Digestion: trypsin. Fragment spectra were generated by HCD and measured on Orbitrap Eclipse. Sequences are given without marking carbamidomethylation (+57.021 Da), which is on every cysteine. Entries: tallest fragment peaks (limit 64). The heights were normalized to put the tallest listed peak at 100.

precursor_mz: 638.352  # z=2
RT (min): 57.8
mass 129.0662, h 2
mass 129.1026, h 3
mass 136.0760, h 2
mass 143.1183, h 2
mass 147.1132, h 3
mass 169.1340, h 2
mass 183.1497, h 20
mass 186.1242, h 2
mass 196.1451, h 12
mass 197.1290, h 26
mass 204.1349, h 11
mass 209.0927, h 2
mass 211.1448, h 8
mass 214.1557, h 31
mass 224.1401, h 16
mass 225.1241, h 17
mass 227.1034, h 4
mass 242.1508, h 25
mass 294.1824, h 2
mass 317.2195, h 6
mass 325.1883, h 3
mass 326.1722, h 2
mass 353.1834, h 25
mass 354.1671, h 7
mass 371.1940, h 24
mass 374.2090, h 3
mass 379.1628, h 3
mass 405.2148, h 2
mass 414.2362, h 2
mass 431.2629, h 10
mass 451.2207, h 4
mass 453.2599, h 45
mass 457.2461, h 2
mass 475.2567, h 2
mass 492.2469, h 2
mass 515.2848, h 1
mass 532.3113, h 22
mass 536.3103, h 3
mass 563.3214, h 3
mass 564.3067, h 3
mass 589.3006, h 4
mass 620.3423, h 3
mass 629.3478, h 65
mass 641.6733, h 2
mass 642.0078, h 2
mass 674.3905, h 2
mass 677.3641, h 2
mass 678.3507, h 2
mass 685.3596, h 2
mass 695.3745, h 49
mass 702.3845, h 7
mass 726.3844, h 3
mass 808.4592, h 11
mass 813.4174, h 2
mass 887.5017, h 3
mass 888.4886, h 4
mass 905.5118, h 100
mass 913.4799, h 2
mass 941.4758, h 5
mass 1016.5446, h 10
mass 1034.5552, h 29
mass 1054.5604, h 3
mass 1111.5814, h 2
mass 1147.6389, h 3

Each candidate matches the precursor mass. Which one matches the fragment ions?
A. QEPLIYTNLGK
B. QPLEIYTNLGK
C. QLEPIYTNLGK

The answer is C. Matched ions (b and y): 8 for A, 8 for B and 13 for C.

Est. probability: 99%
Matched peaks:
  129.1026 y1-H2O
  136.0760 imm. Y
  147.1132 y1
  183.1497 internal PI-CO
  186.1242 y2-H2O
  204.1349 y2
  209.0927 internal EP-H2O
  211.1448 internal PI
  214.1557 a2
  224.1401 b2-H2O
  225.1241 b2-NH3
  227.1034 internal EP
  242.1508 b2
  317.2195 y3
  353.1834 b3-H2O
  354.1671 b3-NH3
  371.1940 b3
  374.2090 internal PIY
  379.1628 internal YTN
  414.2362 y4-NH3
  431.2629 y4
  451.2207 b4-NH3
  453.2599 y8++
  475.2567 internal PIYT
  492.2469 internal IYTN
  515.2848 y5-NH3
  532.3113 y5
  563.3214 b5-H2O
  564.3067 b5-NH3
  589.3006 internal PIYTN
  629.3478 parent-H2O++
  677.3641 y6-H2O
  678.3507 y6-NH3
  695.3745 y6
  702.3845 internal PIYTNL
  726.3844 b6-H2O
  808.4592 y7
  887.5017 y8-H2O
  888.4886 y8-NH3
  905.5118 y8
  941.4758 b8-H2O
  1016.5446 y9-H2O
  1034.5552 y9
  1054.5604 b9-H2O
  1111.5814 b10-H2O
  1147.6389 y10